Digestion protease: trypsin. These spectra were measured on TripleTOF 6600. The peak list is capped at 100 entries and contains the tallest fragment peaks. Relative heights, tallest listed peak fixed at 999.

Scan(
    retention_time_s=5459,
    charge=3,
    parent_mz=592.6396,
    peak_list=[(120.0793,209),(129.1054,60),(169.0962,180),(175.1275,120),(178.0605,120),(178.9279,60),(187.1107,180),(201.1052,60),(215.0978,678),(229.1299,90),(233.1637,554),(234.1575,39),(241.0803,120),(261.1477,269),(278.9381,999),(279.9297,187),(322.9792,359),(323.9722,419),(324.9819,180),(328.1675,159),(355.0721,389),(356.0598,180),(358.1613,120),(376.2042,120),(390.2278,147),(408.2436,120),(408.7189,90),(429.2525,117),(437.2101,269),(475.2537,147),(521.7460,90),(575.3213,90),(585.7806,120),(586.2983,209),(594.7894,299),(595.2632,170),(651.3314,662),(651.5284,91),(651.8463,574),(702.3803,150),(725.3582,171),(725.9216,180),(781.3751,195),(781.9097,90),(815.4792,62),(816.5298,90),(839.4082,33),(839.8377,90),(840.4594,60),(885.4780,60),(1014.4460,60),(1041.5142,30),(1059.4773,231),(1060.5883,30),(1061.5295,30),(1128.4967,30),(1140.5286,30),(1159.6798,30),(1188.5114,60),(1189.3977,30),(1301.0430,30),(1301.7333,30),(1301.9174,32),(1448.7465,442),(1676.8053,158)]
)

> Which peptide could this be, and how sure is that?
VDLFLEEDLHKFDR
Confidence: 99%

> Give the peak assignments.
215.0978: b2, 651.3314: y10^2+, 1448.7465: y11, 594.7894: y9^2+, 437.2101: y3, 120.0793: immonium F, 586.2983: y9-NH3^2+, 781.3751: y12^2+, 187.1107: a2, 1676.8053: y13, 702.3803: y5, 475.2537: b4, 358.1613: int. EDL, 408.2436: y6^2+, 585.7806: y9-H2O^2+, 521.7460: y8-NH3^2+, 815.4792: y6, 1041.5142: y8-H2O

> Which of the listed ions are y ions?
y3, y5, y6, y9, y10, y11, y12 and y13.

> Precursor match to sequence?
Calculated m/z 592.6369 implies an error of +4.5 ppm.